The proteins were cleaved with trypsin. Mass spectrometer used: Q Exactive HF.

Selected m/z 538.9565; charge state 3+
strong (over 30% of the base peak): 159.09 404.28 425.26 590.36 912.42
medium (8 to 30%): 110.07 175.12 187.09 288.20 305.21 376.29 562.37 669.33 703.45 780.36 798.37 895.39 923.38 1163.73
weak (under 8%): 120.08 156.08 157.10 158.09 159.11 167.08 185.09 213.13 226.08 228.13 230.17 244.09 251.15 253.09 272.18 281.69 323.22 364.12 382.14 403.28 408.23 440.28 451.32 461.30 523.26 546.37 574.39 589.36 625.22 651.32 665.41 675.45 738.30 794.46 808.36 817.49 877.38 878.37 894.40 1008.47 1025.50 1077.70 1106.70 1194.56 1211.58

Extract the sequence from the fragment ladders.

The precursor, m/z 538.9565 with charge state 3+, has neutral mass 1613.848 Da.

y ladder (C-terminus first), start = water + proton (19.018):
y1 175.12: +156.10 = R
y2 288.20: +113.08 = L/I
y3 425.26: +137.06 = H
y5 669.33: +244.07 = a gap, perhaps D + E, or M(+15.99) + P
y6 798.37: +129.04 = E
y7 912.42: +114.05 = N
y8 1025.50: +113.08 = L/I
y9 1211.58: +186.08 = W
Delta (MH+ - last y): 403.27 = V with the terminal +304.21

b ladder, read from the N-terminal end, beginning with a proton (1.007):
b1 404.28: +403.27 = V with the terminal +304.21
b2 590.36: +186.08 = W
b3 703.45: +113.09 = L/I
b4 817.49: +114.04 = N

Result: [+304.2071]-VWLNE(244.07 Da)HLR, incomplete where a mass is shown. Leu and Ile weigh the same, so both are written L.

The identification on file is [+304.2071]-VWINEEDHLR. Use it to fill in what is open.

ED accounts for the 244.07 gap (calc. 244.070).
Total: 1613.849 Da calculated, 1613.848 Da from the precursor.

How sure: 0.99
What each peak is: 110.07 is Imm-H; 158.09 is y1-NH3; 159.09 is Imm-W; 175.12 is y1; 213.13 is y3++; 226.08 is int(NE-H2O); 228.13 is int(IN); 244.09 is int(NE); 251.15 is int(HL); 253.09 is int(DH); 288.20 is y2; 305.21 is tag ion; 364.12 is int(EDH-H2O); 376.29 is a1; 382.14 is int(EDH); 404.28 is b1; 408.23 is y3-NH3; 425.26 is y3; 523.26 is y4-NH3; 562.37 is a2; 590.36 is b2; 651.32 is y5-H2O; 669.33 is y5; 675.45 is a3; 703.45 is b3; 780.36 is y6-H2O; 798.37 is y6; 817.49 is b4; 894.40 is y7-H2O; 895.39 is y7-NH3; 912.42 is y7; 1008.47 is y8-NH3; 1025.50 is y8; 1194.56 is y9-NH3; 1211.58 is y9